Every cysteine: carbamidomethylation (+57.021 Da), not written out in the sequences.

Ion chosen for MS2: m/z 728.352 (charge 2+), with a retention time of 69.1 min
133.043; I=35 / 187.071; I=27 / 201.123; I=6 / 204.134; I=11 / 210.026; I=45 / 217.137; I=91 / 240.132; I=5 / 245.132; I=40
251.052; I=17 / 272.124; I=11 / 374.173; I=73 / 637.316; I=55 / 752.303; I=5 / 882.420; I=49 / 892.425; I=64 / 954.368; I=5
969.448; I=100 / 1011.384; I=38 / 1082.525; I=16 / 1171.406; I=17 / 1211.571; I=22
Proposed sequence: MIEISGSTPGHNGR
Chance of being right: 90%
Close rivals: none in contention
Mods: none | Molecular formula: C59H98N20O21S | Calculated monoisotopic mass: 1454.6936 Da | Share of listed intensity explained: 62% | Bond coverage: 5 of 13 | Protein: Enzyme (PP_2002, Q88LD3)
Identified fragments:
internal IS: 201.123
a2+: 217.137
b2+: 245.132
b3+: 374.173
y6+: 637.316
y9+: 882.420
y10+: 969.448
y11+: 1082.525
y12+: 1211.571

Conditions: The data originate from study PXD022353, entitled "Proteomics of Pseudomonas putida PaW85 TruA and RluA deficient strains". The sample under study is from Pseudomonas putida KT2440. Recorded for this sample: strain: PaW85 (KT2440 isogenic); material: whole cells; genotype: truA deletion; medium: M9 glucose + casamino acids; time: mid-log phase. enzyme=trypsin. The experiment used LTQ Orbitrap XL as its mass spectrometer.